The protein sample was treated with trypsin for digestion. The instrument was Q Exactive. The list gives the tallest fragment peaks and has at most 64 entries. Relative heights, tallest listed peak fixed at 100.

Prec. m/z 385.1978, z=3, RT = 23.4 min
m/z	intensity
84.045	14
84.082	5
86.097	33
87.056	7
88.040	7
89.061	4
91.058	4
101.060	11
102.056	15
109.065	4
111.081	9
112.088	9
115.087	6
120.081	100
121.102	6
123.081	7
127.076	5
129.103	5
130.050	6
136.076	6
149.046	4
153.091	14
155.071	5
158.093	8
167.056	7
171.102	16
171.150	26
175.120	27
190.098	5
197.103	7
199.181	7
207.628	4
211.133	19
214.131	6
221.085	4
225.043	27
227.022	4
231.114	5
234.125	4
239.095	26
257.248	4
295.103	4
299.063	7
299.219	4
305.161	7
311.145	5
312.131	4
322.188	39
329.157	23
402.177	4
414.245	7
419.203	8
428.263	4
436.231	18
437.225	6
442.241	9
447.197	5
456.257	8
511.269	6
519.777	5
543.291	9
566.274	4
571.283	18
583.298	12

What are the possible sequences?
DGRLEFNFR
How sure: very strong
Not ruled out: nothing close

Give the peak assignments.
84.045,imm E-18
86.097,imm L/I
87.056,imm N
88.040,a1
102.056,imm E
112.088,imm R-17
120.081,imm F
158.093,y1-17
175.120,y1
214.131,int GR
305.161,y2-17
311.145,b3-18
312.131,b3-17
322.188,y2
329.157,b3
414.245,a4
419.203,y3-17
436.231,y3
442.241,b4
456.257,int GRLE
511.269,y8-17^2
519.777,y8^2
543.291,a5
566.274,y4-17
571.283,b5
583.298,y4